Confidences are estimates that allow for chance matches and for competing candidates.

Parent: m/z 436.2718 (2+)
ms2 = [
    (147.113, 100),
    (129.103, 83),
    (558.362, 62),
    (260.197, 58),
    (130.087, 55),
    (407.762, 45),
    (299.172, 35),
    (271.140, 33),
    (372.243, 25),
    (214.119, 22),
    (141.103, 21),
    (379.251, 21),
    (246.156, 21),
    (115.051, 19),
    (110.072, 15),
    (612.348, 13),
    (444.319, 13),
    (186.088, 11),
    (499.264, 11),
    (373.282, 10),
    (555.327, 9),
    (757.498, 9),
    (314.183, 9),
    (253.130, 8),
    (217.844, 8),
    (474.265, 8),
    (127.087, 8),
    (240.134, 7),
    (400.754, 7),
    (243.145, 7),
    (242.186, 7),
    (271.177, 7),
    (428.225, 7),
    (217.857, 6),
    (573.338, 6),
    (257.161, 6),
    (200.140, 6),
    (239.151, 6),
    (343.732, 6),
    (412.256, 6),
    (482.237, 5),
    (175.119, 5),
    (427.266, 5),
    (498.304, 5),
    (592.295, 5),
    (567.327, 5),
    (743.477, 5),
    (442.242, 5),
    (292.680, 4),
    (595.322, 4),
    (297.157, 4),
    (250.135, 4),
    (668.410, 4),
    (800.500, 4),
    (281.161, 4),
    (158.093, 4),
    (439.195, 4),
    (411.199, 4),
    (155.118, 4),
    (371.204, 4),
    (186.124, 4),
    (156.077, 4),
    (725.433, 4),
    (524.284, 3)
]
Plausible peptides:
* AK[+114.0429]NAIIK 0.99
PTMs: a diglycine remnant of ubiquitin on K2
Molecular formula: C38H70N12O11
Calculated monoisotopic mass: 870.5287 Da
Error: +0.4 ppm
Share of listed intensity explained: 57%
Backbone bonds with an ion: 6 of 6
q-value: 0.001
From protein: Ciliogenesis and planar polarity effector 1 (CPLANE1, Q9H799)
Taxon: Homo sapiens
Observed mass: 870.529 Da
Assignments:
m/z 129.103: y_1-H2O
m/z 130.087: y_1-NH3
m/z 147.113: y_1
m/z 158.093: internal NA-CO
m/z 186.088: internal NA
m/z 242.186: y_2-H2O
m/z 250.135: b_4++
m/z 260.197: y_2
m/z 297.157: b_2-NH3
m/z 299.172: internal NAI
m/z 314.183: b_2
m/z 373.282: y_3
m/z 400.754: y_6++
m/z 411.199: b_3-NH3
m/z 412.256: internal NAII
m/z 427.266: parent-H2O++
m/z 428.225: b_3
m/z 444.319: y_4
m/z 482.237: b_4-NH3
m/z 499.264: b_4
m/z 558.362: y_5
m/z 595.322: b_5-NH3
m/z 612.348: b_5
m/z 725.433: b_6
m/z 800.500: y_6

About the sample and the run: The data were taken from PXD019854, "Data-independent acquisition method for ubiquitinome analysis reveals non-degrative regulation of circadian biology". The sample material stems from Homo sapiens. Recorded for this sample: strain: U2OS; material: cells; treatment: MG132 (proteasome inhibitor); dose: 10 µM; time: 4 h; medium: DMEM with 10% fetal bovine serum; extract: diGly (K-ε-GG) antibody enrichment; fraction: pool P1. The peptides result from digestion with trypsin. The measurements used Q Exactive as the mass spectrometer and HCD for fragmentation.